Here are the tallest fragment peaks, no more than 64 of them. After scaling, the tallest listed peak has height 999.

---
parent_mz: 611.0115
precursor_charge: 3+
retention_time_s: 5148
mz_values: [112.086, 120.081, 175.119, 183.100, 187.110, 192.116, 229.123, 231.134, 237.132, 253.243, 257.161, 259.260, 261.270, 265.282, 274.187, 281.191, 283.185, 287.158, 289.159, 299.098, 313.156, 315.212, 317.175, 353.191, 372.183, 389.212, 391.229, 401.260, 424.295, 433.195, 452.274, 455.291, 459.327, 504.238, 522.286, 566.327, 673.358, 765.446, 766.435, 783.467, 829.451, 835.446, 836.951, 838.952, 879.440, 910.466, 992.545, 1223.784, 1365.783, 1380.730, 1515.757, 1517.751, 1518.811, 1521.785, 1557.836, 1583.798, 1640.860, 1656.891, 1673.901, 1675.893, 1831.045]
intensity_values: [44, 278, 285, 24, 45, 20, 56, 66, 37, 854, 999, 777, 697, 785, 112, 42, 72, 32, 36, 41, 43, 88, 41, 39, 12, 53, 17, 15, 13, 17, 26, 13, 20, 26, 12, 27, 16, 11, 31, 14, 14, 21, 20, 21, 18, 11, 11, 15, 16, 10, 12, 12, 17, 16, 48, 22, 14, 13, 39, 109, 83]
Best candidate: (tmtpro)-FNLSK(tmtpro)EDDVR (prob. 0.99)
PTMs: a TMTpro tag on the N-terminus and a TMTpro tag on K5
Elemental formula: C68[13C]14H133N17[15N]4O25
Monoisotopic mass: 1830.0133 Da
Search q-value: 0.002
Precursor neutral mass: 1830.013 Da
Residues the ladder does not order: L3-S4, K5-E6
Identified fragments: {"imm R-NH3": 112.09, "imm F": 120.08, "y1": 175.12, "y2-NH3": 257.16, "y2": 274.19, "y3-NH3": 372.18, "y3": 389.21, "a1": 424.30, "b1": 452.27, "y4": 504.24, "b2": 566.33, "b4": 766.44, "b8": 1557.84, "b9": 1656.89}

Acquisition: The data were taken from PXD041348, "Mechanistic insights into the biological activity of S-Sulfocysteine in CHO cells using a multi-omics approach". Derived from Cricetulus griseus. Sample details: run type: fraction series; strain: CHO-K1 GS; material: cells; extract: tryptic peptides, high pH reversed-phase fraction; fraction: fraction 3. Peptides were generated by digestion with trypsin. For these measurements the instrument was timsTOF Pro.